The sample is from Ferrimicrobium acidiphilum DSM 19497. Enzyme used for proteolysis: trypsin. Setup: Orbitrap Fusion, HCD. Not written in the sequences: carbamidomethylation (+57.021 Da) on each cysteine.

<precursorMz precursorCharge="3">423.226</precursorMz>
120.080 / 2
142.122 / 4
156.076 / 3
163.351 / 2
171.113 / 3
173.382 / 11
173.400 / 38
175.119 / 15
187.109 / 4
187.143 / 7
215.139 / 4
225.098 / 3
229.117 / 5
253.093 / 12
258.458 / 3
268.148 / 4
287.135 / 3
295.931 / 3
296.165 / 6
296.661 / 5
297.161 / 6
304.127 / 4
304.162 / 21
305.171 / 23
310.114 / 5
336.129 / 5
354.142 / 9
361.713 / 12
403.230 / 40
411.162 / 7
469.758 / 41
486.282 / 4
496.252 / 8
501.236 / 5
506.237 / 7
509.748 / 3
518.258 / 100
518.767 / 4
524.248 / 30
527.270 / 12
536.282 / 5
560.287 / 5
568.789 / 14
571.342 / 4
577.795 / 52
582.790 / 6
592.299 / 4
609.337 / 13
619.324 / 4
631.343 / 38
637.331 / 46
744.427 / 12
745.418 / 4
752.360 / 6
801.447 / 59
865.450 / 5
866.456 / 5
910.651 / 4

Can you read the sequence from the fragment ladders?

The precursor is at m/z 423.226, its charge is 3+, and its neutral mass is 1266.656 Da.

y ladder from the C-terminus, baseline water + proton = 19.018:
y1 175.119: +156.101 = R
y2 304.162: +129.043 = E
y3 403.230: +99.068 = V
y4 518.258: +115.028 = D
y5 631.343: +113.085 = L/I
y6 744.427: +113.084 = L/I
y7 801.447: +57.020 = G
Mass difference, last y ion to MH+: 466.22 = a gap, not read here

b ladder from the N-terminus, baseline proton = 1.007:
b2 215.139: +214.132 = a gap that could be L/I + T
b(n) 524.248: +309.109 = a gap, not read here
b(n) 637.331: +113.083 = L/I
b(n) 865.450: +228.119 = a gap that could be D + L/I, or E + V
Spacing between the final b ion and MH+ minus water: 384.20 = a gap, not read here

Across the two ladders, b 215.139 to the complement of y 801.447: 252.08 = a gap that could be D + H

Putting the steps together: [214.132 Da][252.08 Da]GLLDVER. This is not a full sequence. L = Leu or Ile.

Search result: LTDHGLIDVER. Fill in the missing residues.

LT accounts for the 214.132 gap (calc. 214.132).
DH accounts for the 252.08 gap (calc. 252.086).
Whole peptide: calculated 1266.657 Da, measured 1266.656.

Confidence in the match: 0.99
Matched peaks:
- 518.258: y4
- 801.447: y7
- 577.795: y10++
- 637.331: b6
- 469.758: y8++
- 403.230: y3
- 631.343: y5
- 524.248: b5
- 304.162: y2
- 175.119: y1
- 568.789: y10-H2O++
- 609.337: a6
- 744.427: y6
- 527.270: y9++
- 253.093: internal DH
- 354.142: internal TDH
- 496.252: a5
- 411.162: internal TDHG
- 187.143: a2
- 506.237: b5-H2O
- 866.456: b8 isotope
- 310.114: internal DHG
- 865.450: b8
- 229.117: internal ID
- 336.129: internal TDH-H2O
- 501.236: y4-NH3
- 619.324: b6-H2O
- 215.139: b2
- 225.098: internal DH-CO
- 171.113: internal GL
- 287.135: y2-NH3